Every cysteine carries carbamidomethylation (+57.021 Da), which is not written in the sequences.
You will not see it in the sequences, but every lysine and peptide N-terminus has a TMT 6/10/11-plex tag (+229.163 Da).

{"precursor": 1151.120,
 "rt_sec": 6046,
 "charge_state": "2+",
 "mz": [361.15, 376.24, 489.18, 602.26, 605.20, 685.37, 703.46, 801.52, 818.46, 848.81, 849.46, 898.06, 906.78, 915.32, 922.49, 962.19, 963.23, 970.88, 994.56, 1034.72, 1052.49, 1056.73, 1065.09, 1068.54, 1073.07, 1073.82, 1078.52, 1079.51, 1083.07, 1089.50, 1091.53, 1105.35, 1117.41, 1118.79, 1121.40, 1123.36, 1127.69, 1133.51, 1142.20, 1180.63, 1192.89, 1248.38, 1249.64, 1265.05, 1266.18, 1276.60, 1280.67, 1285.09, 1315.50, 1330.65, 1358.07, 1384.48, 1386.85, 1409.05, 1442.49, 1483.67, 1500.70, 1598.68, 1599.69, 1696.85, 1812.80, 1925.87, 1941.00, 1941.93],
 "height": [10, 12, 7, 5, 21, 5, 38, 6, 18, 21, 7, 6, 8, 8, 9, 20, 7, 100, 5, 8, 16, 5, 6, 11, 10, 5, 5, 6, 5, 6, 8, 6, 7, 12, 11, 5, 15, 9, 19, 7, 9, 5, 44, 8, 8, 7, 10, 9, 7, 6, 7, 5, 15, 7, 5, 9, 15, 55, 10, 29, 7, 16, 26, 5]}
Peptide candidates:
#1 MPFPVNHGASSEDTLLK (prob. 0.99)
Modifications: only the fixed ones
Chemical formula: C97[13C]8H167N23[15N]2O30S
Bonds covered: 13 of 16
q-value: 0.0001
From protein: Ubiquitin carboxyl-terminal hydrolase isozyme L1 (UCHL1, P09936)
Position in protein: 179-195
Protein's organism: Homo sapiens
Observed mass: 2300.225 Da
What each peak is: 361.15 b1 | 376.24 y1 | 489.18 y2 | 602.26 y3 | 605.20 b3 | 703.46 y4 | 818.46 y5 | 848.81 y14^2 | 915.32 b6 | 922.49 y15^2 | 962.19 y16-H2O^2 | 970.88 y16^2 | 1034.72 y7 | 1052.49 b7 | 1091.53 b8-H2O | 1121.40 y8 | 1142.20 parent-H2O^2 | 1180.63 b9 | 1249.64 y10 | 1386.85 y11 | 1483.67 b12 | 1500.70 y12 | 1598.68 b13 | 1599.69 b13 M+1 | 1696.85 y14 | 1812.80 b15 | 1925.87 b16 | 1941.00 y16 | 1941.93 y16 M+1

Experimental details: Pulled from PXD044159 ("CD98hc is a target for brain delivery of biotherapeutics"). The sample was sourced from Homo sapiens. Proteins were subjected to digestion with trypsin. Peptides were fragmented with CID and the spectra were recorded on Orbitrap Fusion. MS2 resolution: low (0.5 m/z tolerance).